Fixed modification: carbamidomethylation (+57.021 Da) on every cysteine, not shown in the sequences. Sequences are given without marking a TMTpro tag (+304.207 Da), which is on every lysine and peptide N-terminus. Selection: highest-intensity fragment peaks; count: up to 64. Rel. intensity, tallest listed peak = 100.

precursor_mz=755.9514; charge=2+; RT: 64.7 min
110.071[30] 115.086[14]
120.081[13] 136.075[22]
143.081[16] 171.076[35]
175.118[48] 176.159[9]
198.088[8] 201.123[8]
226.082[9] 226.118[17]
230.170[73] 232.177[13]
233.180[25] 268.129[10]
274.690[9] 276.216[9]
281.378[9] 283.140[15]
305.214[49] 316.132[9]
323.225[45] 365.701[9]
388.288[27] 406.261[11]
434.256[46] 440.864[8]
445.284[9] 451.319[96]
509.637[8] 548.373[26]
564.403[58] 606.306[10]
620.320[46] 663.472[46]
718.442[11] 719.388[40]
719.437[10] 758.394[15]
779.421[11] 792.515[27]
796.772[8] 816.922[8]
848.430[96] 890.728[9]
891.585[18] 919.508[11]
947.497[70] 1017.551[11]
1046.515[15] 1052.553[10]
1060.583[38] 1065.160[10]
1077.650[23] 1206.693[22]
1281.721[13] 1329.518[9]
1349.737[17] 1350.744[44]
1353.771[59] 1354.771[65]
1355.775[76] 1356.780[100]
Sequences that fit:
#1 EGQ(deam)VEVLK | 98%
Elemental formula: C55[13C]14H117N11[15N]4O21
Calculated mass: 1509.8900 Da
Intensity explained: 39%
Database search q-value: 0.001
Taxon: Homo sapiens
Neutral mass: 1509.888 Da
Residues the ladder does not order: G2-Q3
Annotated peaks:
110.071[30](?) 115.086[14](?)
120.081[13](?) 136.075[22](?)
143.081[16](?) 171.076[35](?)
175.118[48](?) 176.159[9](?)
198.088[8](?) 201.123[8](?)
226.082[9](?) 226.118[17](?)
230.170[73](?) 232.177[13](?)
233.180[25](?) 268.129[10](?)
274.690[9](?) 276.216[9](?)
281.378[9](?) 283.140[15](?)
305.214[49](tag ion) 316.132[9](?)
323.225[45](?) 365.701[9](?)
388.288[27](?) 406.261[11](a1)
434.256[46](b1) 440.864[8](?)
445.284[9](?) 451.319[96](y1)
509.637[8](?) 548.373[26](?)
564.403[58](y2) 606.306[10](?)
620.320[46](b3) 663.472[46](y3)
718.442[11](?) 719.388[40](b4)
719.437[10](?) 758.394[15](?)
779.421[11](?) 792.515[27](y4)
796.772[8](?) 816.922[8](?)
848.430[96](b5) 890.728[9](?)
891.585[18](y5) 919.508[11](a6)
947.497[70](b6) 1017.551[11](?)
1046.515[15](?) 1052.553[10](?)
1060.583[38](b7) 1065.160[10](?)
1077.650[23](y7) 1206.693[22](?)
1281.721[13](?) 1329.518[9](?)
1349.737[17](?) 1350.744[44](?)
1353.771[59](?) 1354.771[65](?)
1355.775[76](?) 1356.780[100](?)

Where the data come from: The sample was prepared from Homo sapiens. The proteins had been digested by trypsin. The peptide ions were fragmented by HCD; the mass spectrometer was Orbitrap Exploris 480.